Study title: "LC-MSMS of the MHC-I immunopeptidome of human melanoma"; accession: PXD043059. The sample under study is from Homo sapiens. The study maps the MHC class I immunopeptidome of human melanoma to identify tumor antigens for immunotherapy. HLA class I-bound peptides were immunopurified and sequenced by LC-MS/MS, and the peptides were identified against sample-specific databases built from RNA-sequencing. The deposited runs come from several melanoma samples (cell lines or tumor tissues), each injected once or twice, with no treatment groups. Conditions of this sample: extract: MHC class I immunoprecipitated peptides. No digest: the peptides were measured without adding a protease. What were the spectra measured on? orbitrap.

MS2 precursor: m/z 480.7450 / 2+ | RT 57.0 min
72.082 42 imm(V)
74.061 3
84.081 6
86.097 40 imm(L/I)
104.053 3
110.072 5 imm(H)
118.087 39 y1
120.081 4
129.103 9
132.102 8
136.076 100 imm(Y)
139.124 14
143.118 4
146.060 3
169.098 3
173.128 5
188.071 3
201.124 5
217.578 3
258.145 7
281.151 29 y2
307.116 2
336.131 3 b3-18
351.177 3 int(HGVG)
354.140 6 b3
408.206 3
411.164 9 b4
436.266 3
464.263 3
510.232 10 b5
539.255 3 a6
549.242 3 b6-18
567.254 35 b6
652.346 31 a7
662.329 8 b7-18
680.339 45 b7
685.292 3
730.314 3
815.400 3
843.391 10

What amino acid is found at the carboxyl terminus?
Valine, symbol V.

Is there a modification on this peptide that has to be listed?
Nope.

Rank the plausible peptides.
SEHGVGIYV (confidence 99%)

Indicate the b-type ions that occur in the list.
b3, b4, b5, b6 and b7.

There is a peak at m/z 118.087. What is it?
The annotation at m/z 118.087 is y1, which stands for the last residue (V), charge 1+.

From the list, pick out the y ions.
y1 and y2.